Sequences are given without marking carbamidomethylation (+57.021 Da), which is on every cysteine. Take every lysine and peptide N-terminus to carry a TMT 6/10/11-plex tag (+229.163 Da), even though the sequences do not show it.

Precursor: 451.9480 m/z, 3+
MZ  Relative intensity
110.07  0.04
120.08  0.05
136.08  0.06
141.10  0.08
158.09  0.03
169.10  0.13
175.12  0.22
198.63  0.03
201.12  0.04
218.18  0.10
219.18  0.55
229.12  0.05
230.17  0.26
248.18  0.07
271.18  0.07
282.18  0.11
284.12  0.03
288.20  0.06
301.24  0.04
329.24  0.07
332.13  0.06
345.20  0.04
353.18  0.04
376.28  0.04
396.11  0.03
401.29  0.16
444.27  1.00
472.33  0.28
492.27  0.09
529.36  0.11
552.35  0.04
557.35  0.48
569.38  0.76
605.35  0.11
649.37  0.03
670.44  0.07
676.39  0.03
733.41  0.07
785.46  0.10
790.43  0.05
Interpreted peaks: int. PA-CO at 141.10; y1-NH3 at 158.09; int. PA at 169.10; y1 at 175.12; int. DI-CO at 201.12; int. DI at 229.12; cleaved tag at 230.17; y2-NH3 at 271.18; int. PAL at 282.18; int. DPA at 284.12; y2 at 288.20; a1 at 301.24; b1 at 329.24; y3 at 401.29; b2 at 444.27; y4 at 472.33; a3 at 529.36; y5-NH3 at 552.35; b3 at 557.35; y5 at 569.38; b4 at 670.44; b5 at 785.46
Potential peptides:
1) VDILDPALLR, probability 99%
PTMs: only the fixed ones | Elemental formula: C59[13C]4H109N14[15N]O17 | Monoisotopic mass: 1352.8230 Da | Mass error: -0.6 ppm | Intensity explained: 73% | Cleavages seen: 9 of 9 | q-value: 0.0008 | Neutral mass: 1352.822 Da

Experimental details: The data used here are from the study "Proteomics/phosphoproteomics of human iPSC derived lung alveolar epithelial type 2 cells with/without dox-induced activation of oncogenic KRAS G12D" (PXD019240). Origin (species): Homo sapiens. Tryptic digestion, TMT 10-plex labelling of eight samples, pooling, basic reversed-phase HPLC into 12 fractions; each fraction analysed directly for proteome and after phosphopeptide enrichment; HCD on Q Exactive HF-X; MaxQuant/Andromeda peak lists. The sample: strain: iPSC line with NKX2-1 GFP and SFTPC tdTomato reporters; material: iPSC-derived alveolar epithelial type 2 cells; genotype: doxycycline-inducible KRAS G12D in AAVS1; extract: whole proteome; tmt mix: doxycycline vs vehicle. Protease for the digest: trypsin. Data acquired on Q Exactive HF-X. Multiply charged fragments may be listed at their singly charged m/z, since the data were charge-deconvoluted.